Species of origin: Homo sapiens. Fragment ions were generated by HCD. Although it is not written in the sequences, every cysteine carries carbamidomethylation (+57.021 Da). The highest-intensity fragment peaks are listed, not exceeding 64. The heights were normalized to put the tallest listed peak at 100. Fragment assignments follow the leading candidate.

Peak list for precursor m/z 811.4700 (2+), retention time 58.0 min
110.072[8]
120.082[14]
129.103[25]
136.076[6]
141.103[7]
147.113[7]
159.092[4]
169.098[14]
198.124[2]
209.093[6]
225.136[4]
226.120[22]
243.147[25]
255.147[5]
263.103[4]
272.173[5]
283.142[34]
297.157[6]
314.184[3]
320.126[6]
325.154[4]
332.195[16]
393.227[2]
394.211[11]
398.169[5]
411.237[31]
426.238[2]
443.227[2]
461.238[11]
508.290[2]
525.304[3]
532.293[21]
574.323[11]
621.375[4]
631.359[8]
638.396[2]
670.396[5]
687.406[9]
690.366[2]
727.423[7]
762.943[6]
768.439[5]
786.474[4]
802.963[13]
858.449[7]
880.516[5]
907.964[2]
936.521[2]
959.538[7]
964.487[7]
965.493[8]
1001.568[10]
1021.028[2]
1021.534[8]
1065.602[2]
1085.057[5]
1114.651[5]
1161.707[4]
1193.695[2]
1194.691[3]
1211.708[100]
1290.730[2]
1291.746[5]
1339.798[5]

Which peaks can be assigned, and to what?
y1 +K at 147.113, y3 +GQ at 332.195, y4 +E at 461.238, y5 +L at 574.323, y6 +L at 687.406, y7 +V at 786.474, y9 +SQ at 1001.568, y10 +L at 1114.651, y11 +P at 1211.708, y12 +K at 1339.798, y13 2+ +N at 727.423, y14 2+ +A at 762.943, b2 +PA at 169.098, b3 +N at 283.142, b4 +K at 411.237, b5 +P at 508.290, b6 +L at 621.375, b11 at 1161.707, y1-H2O at 129.103, y3-H2O at 314.184, y4-H2O at 443.227, y11-H2O at 1193.695, b4-H2O at 393.227, b4-NH3 at 394.211, a2 at 141.103, a3 at 255.147, precursor-NH3 2+ at 802.963, int(NK) at 243.147, int(PLSQ) at 426.238, int(PLSQV) at 525.304, y11-H2O 13C at 1194.691

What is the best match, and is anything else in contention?
PANKPLSQVLLEGQK (confident)

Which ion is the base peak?
mz=1211.708; ion=y11; description=the last 11 residues (PLSQVLLEGQK), charge 1+

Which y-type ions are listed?
y1, y3, y4, y5, y6, y7, y9, y10, y11, y12, y13 and y14.

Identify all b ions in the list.
b2, b3, b4, b5, b6 and b11.

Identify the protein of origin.
E3 ubiquitin-protein ligase CBL-C (CBLC, Q9ULV8), residues 289 to 303.